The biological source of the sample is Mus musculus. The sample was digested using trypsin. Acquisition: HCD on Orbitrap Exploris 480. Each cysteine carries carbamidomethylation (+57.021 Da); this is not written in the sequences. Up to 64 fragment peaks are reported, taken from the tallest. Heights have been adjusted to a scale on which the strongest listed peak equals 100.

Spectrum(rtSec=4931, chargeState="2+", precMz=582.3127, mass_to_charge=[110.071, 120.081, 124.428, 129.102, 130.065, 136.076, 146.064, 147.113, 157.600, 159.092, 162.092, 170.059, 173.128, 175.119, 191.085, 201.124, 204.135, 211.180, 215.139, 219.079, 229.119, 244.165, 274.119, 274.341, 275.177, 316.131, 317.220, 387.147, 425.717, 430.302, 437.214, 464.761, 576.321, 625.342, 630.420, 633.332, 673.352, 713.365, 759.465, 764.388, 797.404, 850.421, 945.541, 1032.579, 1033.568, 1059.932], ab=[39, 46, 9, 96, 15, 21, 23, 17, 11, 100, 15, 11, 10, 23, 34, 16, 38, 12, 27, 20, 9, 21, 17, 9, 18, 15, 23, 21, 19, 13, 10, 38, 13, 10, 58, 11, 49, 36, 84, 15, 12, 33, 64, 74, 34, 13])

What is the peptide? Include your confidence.
- MSWESILLGK (firm, 99%)

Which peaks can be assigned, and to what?
129.10: y1-H2O+; 147.11: y1+; 159.09: immonium W; 173.13: int SI-CO; 191.09: a2+; 201.12: int SI; 204.14: y2+; 219.08: b2+; 274.12: int SW; 316.13: int WE; 317.22: y3+; 387.15: b3-H2O+; 430.30: y4+; 464.76: y8-NH3++; 630.42: y6+; 759.47: y7+; 945.54: y8+; 1032.58: y9+